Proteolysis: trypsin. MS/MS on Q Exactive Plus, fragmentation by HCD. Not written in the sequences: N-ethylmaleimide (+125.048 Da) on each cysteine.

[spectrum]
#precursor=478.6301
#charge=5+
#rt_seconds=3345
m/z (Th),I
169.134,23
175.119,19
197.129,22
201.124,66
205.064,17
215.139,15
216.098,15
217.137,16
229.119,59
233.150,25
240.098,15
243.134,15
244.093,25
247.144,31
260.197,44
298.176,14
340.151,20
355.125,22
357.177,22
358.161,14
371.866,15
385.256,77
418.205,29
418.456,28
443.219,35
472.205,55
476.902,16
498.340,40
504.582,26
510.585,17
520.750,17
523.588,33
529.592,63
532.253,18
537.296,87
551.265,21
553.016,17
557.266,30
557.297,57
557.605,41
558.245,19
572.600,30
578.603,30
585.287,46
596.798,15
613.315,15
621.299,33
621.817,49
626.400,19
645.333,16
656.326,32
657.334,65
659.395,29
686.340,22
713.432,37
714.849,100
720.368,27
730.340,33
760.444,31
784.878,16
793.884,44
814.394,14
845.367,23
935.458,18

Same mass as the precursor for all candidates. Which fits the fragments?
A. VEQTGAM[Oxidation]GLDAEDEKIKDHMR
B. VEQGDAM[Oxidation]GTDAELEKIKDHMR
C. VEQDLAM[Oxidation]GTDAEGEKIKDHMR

Option: C; peptide: VEQDLAM[Oxidation]GTDAEGEKIKDHMR.

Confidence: confident
Annotated peaks: 175.119 = y1, 443.219 = y3, 558.245 = y4, 686.340 = y5, 557.297 = y9^2, 371.866 = y9^3, 621.817 = y10^2, 657.334 = y11^2, 714.849 = y12^2, 476.902 = y12^3, 510.585 = y13^3, 793.884 = y14^2, 529.592 = y14^3, 578.603 = y15^3, 229.119 = b2, 357.177 = b3, 472.205 = b4, 585.287 = b5, 656.326 = b6, 784.878 = y14-H2O^2, 340.151 = b3-NH3, 201.124 = a2, 205.064 = internal M[Oxidation]G, 216.098 = internal QD-CO, 244.093 = internal QD